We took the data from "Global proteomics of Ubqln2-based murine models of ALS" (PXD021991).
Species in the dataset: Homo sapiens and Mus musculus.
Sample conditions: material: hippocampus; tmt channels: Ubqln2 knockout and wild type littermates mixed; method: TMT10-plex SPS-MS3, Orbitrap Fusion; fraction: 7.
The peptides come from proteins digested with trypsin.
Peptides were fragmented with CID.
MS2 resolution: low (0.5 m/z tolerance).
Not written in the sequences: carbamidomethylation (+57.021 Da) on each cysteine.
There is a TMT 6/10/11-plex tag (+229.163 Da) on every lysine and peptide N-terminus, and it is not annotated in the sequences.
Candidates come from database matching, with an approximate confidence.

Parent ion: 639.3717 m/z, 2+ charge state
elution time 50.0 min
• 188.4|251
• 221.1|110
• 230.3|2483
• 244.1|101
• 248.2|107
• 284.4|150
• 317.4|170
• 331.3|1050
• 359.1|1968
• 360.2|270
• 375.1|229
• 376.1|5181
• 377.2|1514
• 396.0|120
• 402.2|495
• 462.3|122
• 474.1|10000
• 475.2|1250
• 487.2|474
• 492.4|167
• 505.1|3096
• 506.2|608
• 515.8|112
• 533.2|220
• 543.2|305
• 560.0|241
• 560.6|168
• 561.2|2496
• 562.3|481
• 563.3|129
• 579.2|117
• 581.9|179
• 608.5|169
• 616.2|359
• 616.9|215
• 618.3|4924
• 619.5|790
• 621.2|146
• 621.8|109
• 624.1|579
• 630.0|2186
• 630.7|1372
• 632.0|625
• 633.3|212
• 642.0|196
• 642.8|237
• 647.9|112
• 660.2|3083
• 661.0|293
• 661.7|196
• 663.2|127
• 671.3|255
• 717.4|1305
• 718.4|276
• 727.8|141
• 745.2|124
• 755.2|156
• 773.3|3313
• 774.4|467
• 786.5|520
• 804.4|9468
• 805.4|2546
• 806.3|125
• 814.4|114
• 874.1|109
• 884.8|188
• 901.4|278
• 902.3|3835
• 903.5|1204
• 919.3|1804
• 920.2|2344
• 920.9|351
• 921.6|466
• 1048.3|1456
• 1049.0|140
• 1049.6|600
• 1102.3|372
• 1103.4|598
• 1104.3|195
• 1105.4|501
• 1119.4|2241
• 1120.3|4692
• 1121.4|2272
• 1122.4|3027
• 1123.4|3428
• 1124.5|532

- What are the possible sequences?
  EDSVIEK
Posterior probability: 0.95

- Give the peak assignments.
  [(376.1, "y1 +K"), (505.1, "y2 +E"), (618.3, "y3 +I"), (717.4, "y4 +V"), (804.4, "y5 +S"), (919.3, "y6 +D"), (359.1, "b1 +E"), (474.1, "b2 +D"), (561.2, "b3 +S"), (660.2, "b4 +V"), (773.3, "b5 +I"), (902.3, "b6 +E"), (487.2, "y2-H2O"), (786.5, "y5-H2O"), (901.4, "y6-H2O"), (543.2, "b3-H2O"), (533.2, "a3"), (360.2, "b1 13C"), (377.2, "y1 13C"), (475.2, "b2 13C"), (506.2, "y2 13C"), (562.3, "b3 13C"), (661.0, "b4 13C"), (718.4, "y4 13C"), (774.4, "b5 13C"), (805.4, "y5 13C"), (903.5, "b6 13C")]